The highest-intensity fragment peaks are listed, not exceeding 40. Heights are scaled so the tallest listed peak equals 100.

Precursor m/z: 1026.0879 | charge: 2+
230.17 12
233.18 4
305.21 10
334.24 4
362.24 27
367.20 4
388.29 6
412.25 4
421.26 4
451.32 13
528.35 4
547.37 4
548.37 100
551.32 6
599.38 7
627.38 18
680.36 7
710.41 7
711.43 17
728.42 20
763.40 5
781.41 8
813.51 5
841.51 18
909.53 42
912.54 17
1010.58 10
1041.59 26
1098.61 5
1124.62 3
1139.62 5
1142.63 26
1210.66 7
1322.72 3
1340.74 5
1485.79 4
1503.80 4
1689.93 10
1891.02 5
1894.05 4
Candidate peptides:
1. (tmtpro)-GPPATLAETPTYPK(tmtpro), near certain
Modifications: a TMTpro tag on the N-terminus and a TMTpro tag on K14
Elemental formula: C82[13C]14H153N17[15N]4O27
Monoisotopic mass: 2050.1596 Da
Mass error: +0.8 ppm
Bonds covered: 10 of 13
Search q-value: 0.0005
Taxon: Mus musculus
Neutral mass: 2050.161 Da
Peak annotations:
* 451.32 = y1 +K(tmtpro)
* 548.37 = y2 +P
* 711.43 = y3 +Y
* 909.53 = y5 +PT
* 1010.58 = y6 +T
* 1139.62 = y7 +E
* 1210.66 = y8 +A
* 1689.93 = y13
* 362.24 = b1 +(tmtpro)-G
* 627.38 = b4 +PPA
* 728.42 = b5 +T
* 841.51 = b6 +L
* 912.54 = b7 +A
* 1041.59 = b8 +E
* 1142.63 = b9 +T
* 1340.74 = b11 +PT
* 1503.80 = b12 +Y
* 710.41 = b5-H2O
* 1124.62 = b9-H2O
* 1322.72 = b11-H2O
* 1485.79 = b12-H2O
* 334.24 = a1
* 528.35 = a3
* 599.38 = a4
* 813.51 = a6
* 367.20 = int(PPAT)
* 551.32 = int(PPATLA)
* 305.21 = tag ion

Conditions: Source species: Mus musculus. Digested with trypsin. For these measurements the instrument was Orbitrap Fusion Lumos.